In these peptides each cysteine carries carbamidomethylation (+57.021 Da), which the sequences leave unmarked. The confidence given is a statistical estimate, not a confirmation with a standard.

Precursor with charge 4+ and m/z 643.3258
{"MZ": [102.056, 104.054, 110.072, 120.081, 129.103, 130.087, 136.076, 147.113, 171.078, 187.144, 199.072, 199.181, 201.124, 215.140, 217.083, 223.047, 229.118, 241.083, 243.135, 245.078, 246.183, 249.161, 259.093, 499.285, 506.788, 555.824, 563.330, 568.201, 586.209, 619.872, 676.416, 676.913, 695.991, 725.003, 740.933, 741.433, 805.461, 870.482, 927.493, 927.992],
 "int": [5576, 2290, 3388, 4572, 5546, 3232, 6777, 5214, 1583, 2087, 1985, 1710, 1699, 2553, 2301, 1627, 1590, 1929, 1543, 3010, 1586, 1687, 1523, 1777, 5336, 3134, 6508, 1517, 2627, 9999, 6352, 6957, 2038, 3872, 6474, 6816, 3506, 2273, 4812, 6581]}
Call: ESGNDTIDEEELILPNRNLRDK
Reliability: probable
Alternatives: none
Mods: none | Molecular formula: C106H176N32O42 | Calculated monoisotopic mass: 2569.2620 Da | Explained intensity: 73% | Organism: Homo sapiens | Neutral mass: 2569.274 Da | Stretches of unproven order: E1-S2, G3-I7, D8-E9, P15-D21
Marked peaks:
619.87 → y(10)^2
676.91 → y(11)^2 M+1
741.43 → y(12)^2 M+1
927.99 → y(15)^2 M+1
563.33 → y(9)^2
740.93 → y(12)^2
676.42 → y(11)^2
102.06 → a(1)
129.10 → y(1)-H2O
506.79 → y(8)^2
147.11 → y(1)
927.49 → y(15)^2
805.46 → y(13)^2
130.09 → y(1)-NH3
245.08 → internal DE
586.21 → b(6)-H2O
215.14 → internal TI
217.08 → b(2)
187.14 → internal TI-CO
199.07 → b(2)-H2O
241.08 → internal EE-H2O
201.12 → internal ID-CO
229.12 → internal ID
243.14 → internal EL
259.09 → internal EE

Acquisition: The specimen is from Homo sapiens. Sample details: method: Q Exactive, LC-MS/MS. Cleavage enzyme: trypsin. Which fragmentation method? HCD.